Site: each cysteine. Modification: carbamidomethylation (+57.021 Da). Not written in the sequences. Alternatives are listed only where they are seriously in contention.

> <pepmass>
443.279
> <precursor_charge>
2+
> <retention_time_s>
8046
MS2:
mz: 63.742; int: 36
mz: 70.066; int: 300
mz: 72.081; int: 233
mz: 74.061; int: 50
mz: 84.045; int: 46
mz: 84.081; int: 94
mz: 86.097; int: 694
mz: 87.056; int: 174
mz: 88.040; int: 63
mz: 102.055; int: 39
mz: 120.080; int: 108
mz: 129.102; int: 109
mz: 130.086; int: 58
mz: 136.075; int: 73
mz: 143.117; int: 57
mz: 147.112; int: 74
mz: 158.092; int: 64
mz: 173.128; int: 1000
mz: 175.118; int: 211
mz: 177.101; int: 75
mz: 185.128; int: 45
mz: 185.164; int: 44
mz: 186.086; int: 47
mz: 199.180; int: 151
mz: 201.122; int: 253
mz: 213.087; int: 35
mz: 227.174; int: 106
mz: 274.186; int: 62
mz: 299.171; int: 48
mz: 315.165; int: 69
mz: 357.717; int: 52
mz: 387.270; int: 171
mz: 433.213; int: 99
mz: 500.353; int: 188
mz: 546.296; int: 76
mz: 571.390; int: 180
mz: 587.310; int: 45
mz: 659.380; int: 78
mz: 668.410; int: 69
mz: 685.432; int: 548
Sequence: LSNALIVR
How sure: 99%
Chemical formula: C39H72N12O11
Precursor neutral mass: 884.543 Da
Residues the ladder does not order: L1-S2
Fragment matches: 72.081 (immonium V), 86.097 (immonium L/I), 87.056 (immonium N), 158.092 (y1-NH3), 173.128 (a2), 175.118 (y1), 185.128 (AL internal), 186.086 (NA internal), 199.180 (LI-CO internal), 201.122 (b2), 227.174 (LI internal), 274.186 (y2), 299.171 (NAL internal), 315.165 (b3), 387.270 (y3), 500.353 (y4), 571.390 (y5), 668.410 (y6-NH3), 685.432 (y6)

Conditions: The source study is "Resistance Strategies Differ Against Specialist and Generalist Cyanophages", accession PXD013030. The study examines how naturally resistant marine Synechococcus cyanobacteria resist infection by specialist and generalist cyanophages, and whether resistance acts outside the cell (blocking entry) or inside it (arrest during infection). Proteomics was run on cyanobacterial cultures infected with cyanophages, plus an uninfected culture. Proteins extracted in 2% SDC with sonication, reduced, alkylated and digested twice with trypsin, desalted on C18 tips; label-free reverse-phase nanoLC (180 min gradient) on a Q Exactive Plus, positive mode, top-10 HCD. Recorded for this sample: organism: Synechococcus; treatment: cyanophage infection. The digesting enzyme was trypsin. The method of fragmentation was HCD.